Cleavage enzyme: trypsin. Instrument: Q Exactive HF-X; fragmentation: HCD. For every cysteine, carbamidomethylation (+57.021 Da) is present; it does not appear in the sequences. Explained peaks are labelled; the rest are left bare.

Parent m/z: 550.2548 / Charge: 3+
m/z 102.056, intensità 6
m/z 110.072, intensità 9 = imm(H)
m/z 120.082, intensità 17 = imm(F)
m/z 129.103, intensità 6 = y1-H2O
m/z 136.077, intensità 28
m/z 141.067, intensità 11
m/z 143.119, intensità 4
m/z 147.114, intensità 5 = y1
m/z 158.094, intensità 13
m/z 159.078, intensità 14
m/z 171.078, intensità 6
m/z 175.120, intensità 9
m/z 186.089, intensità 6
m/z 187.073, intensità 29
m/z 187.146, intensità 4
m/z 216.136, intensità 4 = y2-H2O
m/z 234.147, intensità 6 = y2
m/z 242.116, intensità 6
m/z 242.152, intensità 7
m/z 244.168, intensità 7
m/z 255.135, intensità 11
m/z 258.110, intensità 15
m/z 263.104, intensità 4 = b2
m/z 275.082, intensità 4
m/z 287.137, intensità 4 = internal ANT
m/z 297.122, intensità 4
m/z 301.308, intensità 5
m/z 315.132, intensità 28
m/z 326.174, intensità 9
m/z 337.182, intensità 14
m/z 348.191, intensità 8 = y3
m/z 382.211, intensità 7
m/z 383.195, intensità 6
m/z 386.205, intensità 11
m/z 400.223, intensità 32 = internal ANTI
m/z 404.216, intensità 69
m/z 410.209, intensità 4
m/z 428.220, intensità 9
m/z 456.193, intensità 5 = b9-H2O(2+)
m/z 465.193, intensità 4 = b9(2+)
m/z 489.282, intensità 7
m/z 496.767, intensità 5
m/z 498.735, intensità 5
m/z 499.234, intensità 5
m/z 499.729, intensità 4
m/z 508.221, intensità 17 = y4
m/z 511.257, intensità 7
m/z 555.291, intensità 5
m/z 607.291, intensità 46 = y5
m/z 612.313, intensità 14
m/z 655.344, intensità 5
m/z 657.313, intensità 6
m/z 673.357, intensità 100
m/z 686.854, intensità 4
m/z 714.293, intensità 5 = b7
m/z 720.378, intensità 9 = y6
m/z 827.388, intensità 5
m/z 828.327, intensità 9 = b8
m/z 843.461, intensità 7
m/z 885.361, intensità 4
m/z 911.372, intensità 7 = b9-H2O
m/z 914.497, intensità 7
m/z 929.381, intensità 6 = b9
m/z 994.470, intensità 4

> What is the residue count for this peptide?
Peptide length = 15 residues.

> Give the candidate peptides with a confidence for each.
FN(deam)AHGDANTIVCNSK (prob. 0.95)